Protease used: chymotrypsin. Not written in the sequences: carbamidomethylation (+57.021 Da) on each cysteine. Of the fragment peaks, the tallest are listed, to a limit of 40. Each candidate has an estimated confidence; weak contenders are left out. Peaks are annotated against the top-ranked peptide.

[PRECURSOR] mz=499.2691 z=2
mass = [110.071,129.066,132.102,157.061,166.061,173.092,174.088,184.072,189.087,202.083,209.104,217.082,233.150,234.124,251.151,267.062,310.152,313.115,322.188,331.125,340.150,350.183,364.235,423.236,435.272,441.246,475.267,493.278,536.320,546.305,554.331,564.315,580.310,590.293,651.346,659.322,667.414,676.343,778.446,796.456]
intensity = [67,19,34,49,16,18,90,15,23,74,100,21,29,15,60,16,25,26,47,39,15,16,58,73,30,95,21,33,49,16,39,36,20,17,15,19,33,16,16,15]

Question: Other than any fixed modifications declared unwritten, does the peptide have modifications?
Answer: None to report.

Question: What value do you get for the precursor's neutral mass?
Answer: Evaluating 2 × (m/z − 1.00728) gives 996.524 Da.

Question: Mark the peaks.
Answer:
- y1, 132.102
- y2, 233.150
- y4, 441.246
- y5, 554.331
- y6, 667.414
- y7, 796.456
- b2, 202.083
- b3, 331.125
- y4-H2O, 423.236
- y5-H2O, 536.320
- y7-H2O, 778.446
- b2-H2O, 184.072
- b3-H2O, 313.115
- b6-H2O, 676.343
- a2, 174.088
- internal AT, 173.092
- internal SE-CO, 189.087
- internal HA, 209.104
- internal SE, 217.082
- internal IH, 251.151
- internal HAT, 310.152
- internal IHA, 322.188
- internal IIH, 364.235
- internal IIHA, 435.272
- internal EIIH, 493.278
- imm. H, 110.071

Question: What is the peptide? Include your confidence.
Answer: NSEIIHATL
How sure: 99%

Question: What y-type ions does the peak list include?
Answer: y1, y2, y4, y5, y6 and y7.